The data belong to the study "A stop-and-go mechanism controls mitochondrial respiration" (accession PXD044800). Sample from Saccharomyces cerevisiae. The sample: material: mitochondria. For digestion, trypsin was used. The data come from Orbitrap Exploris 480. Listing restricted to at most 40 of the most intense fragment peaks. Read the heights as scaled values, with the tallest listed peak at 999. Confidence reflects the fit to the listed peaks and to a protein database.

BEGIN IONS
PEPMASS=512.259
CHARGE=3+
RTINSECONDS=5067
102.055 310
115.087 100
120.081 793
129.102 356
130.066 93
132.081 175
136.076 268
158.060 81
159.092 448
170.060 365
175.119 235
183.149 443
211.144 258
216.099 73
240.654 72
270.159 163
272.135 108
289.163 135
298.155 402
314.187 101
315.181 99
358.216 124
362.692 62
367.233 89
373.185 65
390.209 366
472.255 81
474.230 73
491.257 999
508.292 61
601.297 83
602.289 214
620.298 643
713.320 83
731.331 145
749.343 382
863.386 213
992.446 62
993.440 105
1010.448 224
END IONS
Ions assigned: y1 175.119 | y2 289.163 | y3 390.209 | y4 491.257 | y5 620.298 | y6 749.343 | y7 863.386 | y8 1010.448 | b2 315.181 | y2-NH3 272.135 | y3-NH3 373.185 | y4-NH3 474.230 | y5-H2O 602.289 | y6-H2O 731.331 | y8-H2O 992.446 | b2-NH3 298.155 | b4-NH3 508.292 | int(PI-CO) 183.149 | int(PI) 211.144 | int(TN) 216.099 | int(PIF) 358.216 | int(PIFN) 472.255 | int(PIFNE) 601.297 | immonium E 102.055 | immonium F 120.081 | immonium W 159.092
Assignment: WKPIFNEETTNR (confidence 0.99)
Elemental formula: C69H103N19O21
Monoisotopic mass: 1533.7576 Da
Bonds covered: 9 of 11
Source protein: Rhomboid protein 1, mitochondrial (PCP1, P53259)
Position in protein: 76-87
Organism: Saccharomyces cerevisiae
Order not shown by the fragments: W1-K2, P3-I4